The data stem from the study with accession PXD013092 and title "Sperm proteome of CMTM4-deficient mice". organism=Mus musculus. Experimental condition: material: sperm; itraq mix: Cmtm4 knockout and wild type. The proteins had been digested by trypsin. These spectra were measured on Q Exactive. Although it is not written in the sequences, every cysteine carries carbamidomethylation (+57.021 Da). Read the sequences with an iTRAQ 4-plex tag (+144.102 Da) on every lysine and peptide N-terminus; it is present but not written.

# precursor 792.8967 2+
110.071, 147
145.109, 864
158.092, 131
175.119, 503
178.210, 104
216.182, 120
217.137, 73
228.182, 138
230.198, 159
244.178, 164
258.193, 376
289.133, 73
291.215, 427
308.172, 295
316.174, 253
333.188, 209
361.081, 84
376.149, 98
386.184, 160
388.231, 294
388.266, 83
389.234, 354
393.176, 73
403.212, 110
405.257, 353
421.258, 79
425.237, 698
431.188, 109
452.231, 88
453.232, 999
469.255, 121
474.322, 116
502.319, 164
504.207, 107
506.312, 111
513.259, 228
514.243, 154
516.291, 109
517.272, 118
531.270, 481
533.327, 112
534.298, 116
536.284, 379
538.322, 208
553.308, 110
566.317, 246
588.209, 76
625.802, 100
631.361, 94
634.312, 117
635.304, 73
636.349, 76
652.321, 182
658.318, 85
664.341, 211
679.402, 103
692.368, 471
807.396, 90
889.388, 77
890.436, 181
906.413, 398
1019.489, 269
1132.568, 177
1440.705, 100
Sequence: LMIEM(ox)DGTENK (confident)
Modified residues: oxidation on M5
Elemental formula: C60[13C]6H113N15[15N]2O23S2
Mass error: +0.6 ppm
Backbone bonds with an ion: 9 of 10
Observed mass: 1583.779 Da
Fragment assignments:
* 145.109 = tag ion
* 230.198 = a1
* 258.193 = b1
* 291.215 = y1
* 388.231 = y2-NH3
* 389.234 = b2
* 405.257 = y2
* 474.322 = a3
* 502.319 = b3
* 516.291 = y3-H2O
* 517.272 = y3-NH3
* 534.298 = y3
* 631.361 = b4
* 692.368 = y5
* 807.396 = y6
* 890.436 = y7-CH4SO